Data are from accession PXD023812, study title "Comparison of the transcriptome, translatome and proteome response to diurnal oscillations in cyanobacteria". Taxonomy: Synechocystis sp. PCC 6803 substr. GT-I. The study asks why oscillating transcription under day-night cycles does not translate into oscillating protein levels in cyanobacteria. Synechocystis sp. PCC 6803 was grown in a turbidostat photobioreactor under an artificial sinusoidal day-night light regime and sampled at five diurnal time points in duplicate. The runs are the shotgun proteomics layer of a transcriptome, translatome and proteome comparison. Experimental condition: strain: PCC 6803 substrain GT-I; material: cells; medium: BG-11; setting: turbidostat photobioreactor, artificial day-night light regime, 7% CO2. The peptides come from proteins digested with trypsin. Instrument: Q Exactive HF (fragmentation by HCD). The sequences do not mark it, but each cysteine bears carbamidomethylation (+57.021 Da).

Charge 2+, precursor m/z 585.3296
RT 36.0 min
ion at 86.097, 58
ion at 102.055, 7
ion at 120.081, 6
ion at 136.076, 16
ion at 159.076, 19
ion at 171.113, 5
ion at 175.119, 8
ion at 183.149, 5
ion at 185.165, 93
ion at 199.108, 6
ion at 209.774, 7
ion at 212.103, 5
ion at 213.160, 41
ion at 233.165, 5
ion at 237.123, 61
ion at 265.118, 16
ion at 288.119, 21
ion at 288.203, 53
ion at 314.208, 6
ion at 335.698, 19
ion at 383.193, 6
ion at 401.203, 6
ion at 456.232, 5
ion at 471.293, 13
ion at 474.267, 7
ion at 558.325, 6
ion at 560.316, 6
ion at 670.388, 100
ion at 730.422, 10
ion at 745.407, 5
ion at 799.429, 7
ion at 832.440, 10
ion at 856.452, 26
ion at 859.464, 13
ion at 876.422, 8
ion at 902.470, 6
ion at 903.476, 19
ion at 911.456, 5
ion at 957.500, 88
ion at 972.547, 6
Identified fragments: 175.119: y1+ +R; 288.203: y2+ +L; 474.267: y4+ +AD; 670.388: y6+ +PV; 335.698: y6++; 799.429: y7+ +E; 856.452: y8+ +G; 957.500: y9+ +T; 213.160: b2+ +LV; 314.208: b3+ +T; 185.165: a2+; 159.076: int TG; 171.113: int VA; 288.119: int TGE; 383.193: int GEPV; 86.097: immonium L/I; 102.055: immonium E
Call: LVTGEPVADLR
Assignment confidence: high, 99%
Lower-ranked matches: none
Mods: none; Formula: C51H88N14O17; Calculated mass: 1168.6452 Da; Backbone bonds with an ion: 7 of 10; Organism: Synechocystis sp.; Precursor neutral mass: 1168.645 Da